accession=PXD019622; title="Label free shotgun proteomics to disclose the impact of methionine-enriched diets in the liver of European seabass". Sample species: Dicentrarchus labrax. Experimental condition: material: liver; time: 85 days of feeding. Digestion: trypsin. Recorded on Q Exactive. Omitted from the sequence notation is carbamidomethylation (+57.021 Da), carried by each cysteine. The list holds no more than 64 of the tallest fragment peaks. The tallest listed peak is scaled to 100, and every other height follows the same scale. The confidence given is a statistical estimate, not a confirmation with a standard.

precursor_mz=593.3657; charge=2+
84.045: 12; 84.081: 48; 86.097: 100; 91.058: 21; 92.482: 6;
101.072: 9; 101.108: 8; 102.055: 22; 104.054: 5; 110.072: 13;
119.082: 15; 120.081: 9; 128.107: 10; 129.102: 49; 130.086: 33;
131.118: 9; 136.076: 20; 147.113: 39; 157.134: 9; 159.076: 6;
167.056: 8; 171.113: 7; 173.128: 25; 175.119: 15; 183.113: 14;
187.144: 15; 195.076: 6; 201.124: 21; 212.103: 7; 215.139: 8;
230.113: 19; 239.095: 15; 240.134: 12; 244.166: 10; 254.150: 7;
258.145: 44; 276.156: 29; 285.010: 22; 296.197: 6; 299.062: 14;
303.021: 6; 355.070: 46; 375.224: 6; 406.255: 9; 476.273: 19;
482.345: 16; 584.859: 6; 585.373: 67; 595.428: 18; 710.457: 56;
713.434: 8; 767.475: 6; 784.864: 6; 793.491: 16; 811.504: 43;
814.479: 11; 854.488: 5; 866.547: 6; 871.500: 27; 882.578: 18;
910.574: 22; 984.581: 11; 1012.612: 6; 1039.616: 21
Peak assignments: y1 +K (147.113); y2 +E (276.156); y3 +V (375.224); y4 +T (476.273); b4 (482.345); b5 +L (595.428); b6 +D (710.457); b7 +T (811.504); b7^2 (406.255); b8 +V (910.574); b9 +E (1039.616); y1-H2O (129.102); y1-NH3 (130.086); y2-H2O (258.145); b7-H2O (793.491); a8 (882.578); internal TV-CO (173.128); internal TV-H2O (183.113); internal TV (201.124); E-H2O immonium (84.045); K-NH3 immonium (84.081); L/I immonium (86.097); K immonium (101.108); E immonium (102.055)
Match: RVLLLDTVEK, probability 99%
Molecular formula: C53H96N14O16 | Monoisotopic mass: 1184.7129 Da | Error: +3.3 ppm | Share of listed intensity explained: 57% | Bonds covered: 6 of 9 | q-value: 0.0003 | Protein: Spectrin beta chain (sptbn2, A0A8C4DBY1) | Residues: 1941-1950 | Species: Dicentrarchus labrax | Neutral mass: 1184.717 Da | Order taken from the database: R1-L4